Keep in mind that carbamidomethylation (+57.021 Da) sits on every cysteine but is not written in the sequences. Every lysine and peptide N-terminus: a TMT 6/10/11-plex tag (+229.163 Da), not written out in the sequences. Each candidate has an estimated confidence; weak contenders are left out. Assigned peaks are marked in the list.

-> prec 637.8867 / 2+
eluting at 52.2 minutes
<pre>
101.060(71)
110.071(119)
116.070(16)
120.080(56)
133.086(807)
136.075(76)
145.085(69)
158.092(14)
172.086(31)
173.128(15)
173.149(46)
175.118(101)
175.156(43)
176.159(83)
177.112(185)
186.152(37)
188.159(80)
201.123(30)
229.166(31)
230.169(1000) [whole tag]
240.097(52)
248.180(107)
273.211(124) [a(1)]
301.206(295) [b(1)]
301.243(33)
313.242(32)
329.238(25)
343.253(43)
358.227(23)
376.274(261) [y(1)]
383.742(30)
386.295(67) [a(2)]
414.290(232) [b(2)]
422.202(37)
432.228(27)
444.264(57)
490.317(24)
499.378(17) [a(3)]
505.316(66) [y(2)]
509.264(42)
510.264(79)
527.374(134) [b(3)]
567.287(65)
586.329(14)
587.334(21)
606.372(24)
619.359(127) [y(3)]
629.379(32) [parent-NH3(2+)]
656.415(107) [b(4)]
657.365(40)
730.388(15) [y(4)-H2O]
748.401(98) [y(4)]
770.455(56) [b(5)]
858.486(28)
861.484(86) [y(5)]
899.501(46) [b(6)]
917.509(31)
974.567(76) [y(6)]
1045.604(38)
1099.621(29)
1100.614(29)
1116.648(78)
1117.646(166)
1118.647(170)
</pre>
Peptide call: ALLENEK
Confidence in the match: 85%
Mods: only the fixed ones; Elemental formula: C51[13C]8H101N11[15N]2O17; Error: -4.6 ppm; Share of listed intensity explained: 47%; Backbone bonds with an ion: 6 of 6; Neutral mass: 1273.759 Da; Order taken from the database: none

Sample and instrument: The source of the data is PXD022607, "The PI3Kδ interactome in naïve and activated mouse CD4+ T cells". The biological source of the sample is Mus musculus. Sample conditions: material: CD4+ T cell blasts; extract: streptavidin affinity purification; mixed: p110δ-AviTag vs control pull-down, unstimulated vs TCR-stimulated. Cleavage enzyme: trypsin. Instrument = Q Exactive Plus; fragmentation = HCD.